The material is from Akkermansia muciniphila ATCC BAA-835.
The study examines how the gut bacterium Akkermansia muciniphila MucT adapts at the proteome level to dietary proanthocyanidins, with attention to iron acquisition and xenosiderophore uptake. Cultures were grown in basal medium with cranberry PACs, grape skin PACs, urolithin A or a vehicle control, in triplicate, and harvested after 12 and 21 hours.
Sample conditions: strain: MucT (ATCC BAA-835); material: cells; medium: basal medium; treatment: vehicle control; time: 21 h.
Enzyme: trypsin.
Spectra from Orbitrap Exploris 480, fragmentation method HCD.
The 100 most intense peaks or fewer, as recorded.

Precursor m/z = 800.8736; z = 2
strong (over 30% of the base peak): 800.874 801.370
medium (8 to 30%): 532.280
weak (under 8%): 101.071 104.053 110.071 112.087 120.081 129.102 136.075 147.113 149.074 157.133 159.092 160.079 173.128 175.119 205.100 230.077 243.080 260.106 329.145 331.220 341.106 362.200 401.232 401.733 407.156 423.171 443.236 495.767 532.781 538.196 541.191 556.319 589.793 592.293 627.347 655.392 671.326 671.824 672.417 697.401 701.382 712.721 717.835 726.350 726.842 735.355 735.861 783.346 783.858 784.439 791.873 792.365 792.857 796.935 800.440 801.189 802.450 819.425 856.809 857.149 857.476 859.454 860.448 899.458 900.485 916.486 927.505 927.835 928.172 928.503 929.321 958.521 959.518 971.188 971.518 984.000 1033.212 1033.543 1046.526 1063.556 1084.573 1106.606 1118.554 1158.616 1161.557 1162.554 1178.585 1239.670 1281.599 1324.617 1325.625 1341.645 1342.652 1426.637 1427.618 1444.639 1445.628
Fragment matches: y1 (175.119) | y2 (331.220) | y5 (672.417) | y6²⁺ (401.232) | y7 (916.486) | y8 (1063.556) | y8²⁺ (532.280) | y9 (1178.585) | y9²⁺ (589.793) | y10 (1341.645) | y10²⁺ (671.326) | y11²⁺ (735.355) | b2 (260.106) | b3 (423.171) | b4 (538.196) | b11 (1426.637) | y3-NH3 (443.236) | y4-NH3 (556.319) | y5-NH3 (655.392) | y6-NH3 (784.439) | y7-NH3 (899.458) | y8-NH3 (1046.526) | y9-NH3 (1161.557) | y10-NH3 (1324.617) | y11-H2O²⁺ (726.350) | y11-NH3²⁺ (726.842) | b2-NH3 (243.080) | precursor-H2O²⁺ (791.873) | precursor-NH3²⁺ (792.365) | precursor²⁺ (800.874) | internal-QYD (407.156) | internal-YDFD (541.191) | immonium Q (101.071) | immonium M (104.053) | immonium R-NH3 (112.087) | immonium F (120.081) | immonium Y (136.075) | y6²⁺+i (401.733) | y8²⁺+i (532.781) | y10²⁺+i (671.824) | y11²⁺+i (735.861) | precursor²⁺+i (801.370) | y9-NH3+i (1162.554) | y10-NH3+i (1325.625) | y10+i (1342.652)
Assignment: MQYDFDEVIERR
Conf.: 0.99
Other contenders: none close
Calculated mass: 1599.7351 Da
Organism: Akkermansia muciniphila
Measured neutral mass: 1599.733 Da